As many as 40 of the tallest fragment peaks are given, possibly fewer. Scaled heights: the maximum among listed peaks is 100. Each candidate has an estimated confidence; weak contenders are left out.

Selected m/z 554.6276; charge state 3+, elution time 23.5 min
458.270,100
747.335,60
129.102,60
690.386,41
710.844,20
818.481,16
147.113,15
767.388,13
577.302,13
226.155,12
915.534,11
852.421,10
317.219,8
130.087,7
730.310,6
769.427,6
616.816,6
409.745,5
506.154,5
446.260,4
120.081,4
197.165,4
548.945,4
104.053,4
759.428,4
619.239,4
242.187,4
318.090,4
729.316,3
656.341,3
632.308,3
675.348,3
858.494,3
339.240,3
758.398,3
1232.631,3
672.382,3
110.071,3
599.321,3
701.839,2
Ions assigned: 147.113: y1, 317.219: y3, 446.260: y4, 577.302: y5, 690.386: y6, 818.481: y7, 409.745: y7(2+), 915.534: y8, 458.270: y8(2+), 1232.631: y11, 616.816: y11(2+), 710.844: y13(2+), 767.388: y14(2+), 242.187: b2, 632.308: b6, 747.335: b7, 701.839: b13(2+), 129.102: y1-H2O, 130.087: y1-NH3, 672.382: y6-H2O, 730.310: b7-NH3, 548.945: prec-NH3(3+), 226.155: int PK, 339.240: int PKL, 599.321: int PKLME, 656.341: int PKLMEG, 104.053: imm(M)
Best hit: KLGMSDDPKLMEGIK
P(correct): 0.99
Mods: none | Precursor error: +4.9 ppm | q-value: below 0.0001 | From protein: DUF2853 domain-containing protein (Celly_2687, F0RAE1) | Residues: 66-80 | Species: Cellulophaga lytica

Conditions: Species listed for the study: Cellulophaga lytica and Pseudosulfitobacter pseudonitzschiae. The sample: material: cells from agar colonies; medium: RMAR agar (1.2% agar). The proteins had been digested by trypsin. Setup: Orbitrap Exploris 480, HCD.